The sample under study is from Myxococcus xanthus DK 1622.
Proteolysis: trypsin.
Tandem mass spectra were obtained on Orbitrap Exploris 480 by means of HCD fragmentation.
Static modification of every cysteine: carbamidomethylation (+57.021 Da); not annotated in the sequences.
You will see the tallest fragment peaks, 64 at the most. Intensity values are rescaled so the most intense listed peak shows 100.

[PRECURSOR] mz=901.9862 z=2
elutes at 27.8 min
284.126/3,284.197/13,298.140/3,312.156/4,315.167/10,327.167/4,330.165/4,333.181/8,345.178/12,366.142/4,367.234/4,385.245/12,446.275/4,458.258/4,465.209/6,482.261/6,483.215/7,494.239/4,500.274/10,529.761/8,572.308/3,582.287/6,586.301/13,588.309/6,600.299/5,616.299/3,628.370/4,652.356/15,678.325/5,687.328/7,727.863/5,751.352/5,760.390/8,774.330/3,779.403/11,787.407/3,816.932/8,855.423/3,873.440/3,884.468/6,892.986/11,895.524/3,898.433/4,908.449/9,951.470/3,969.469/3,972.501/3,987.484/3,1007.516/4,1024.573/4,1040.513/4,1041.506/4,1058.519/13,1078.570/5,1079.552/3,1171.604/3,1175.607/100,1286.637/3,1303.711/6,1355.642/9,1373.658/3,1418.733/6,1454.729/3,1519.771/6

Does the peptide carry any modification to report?
No modifications to list.

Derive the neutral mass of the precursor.
From (m/z − 1.00728) × 2 we get 1801.958 Da.

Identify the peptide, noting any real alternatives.
  GLLTDKPAVEGFELTGR | near certain

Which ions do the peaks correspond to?
mz,ion
284.197,b3
312.156,internal LTD-H2O
327.167,internal TDK-H2O
330.165,internal LTD
345.178,internal TDK
367.234,b4-H2O
385.245,b4
446.275,y4
482.261,b5-H2O
500.274,b5
588.309,y11++
628.370,b6
652.356,y12++
760.390,y14++
779.403,y7
816.932,y15++
892.986,prec-H2O++
895.524,b9
908.449,y8
1007.516,y9
1024.573,b10
1078.570,y10
1175.607,y11
1303.711,y12
1418.733,y13
1519.771,y14
Looks chimeric with: EQGSVVTNTAAIDSVVGTG [z=2] - b6 600.299, b11 1058.519, b12 1171.604, b14 1373.658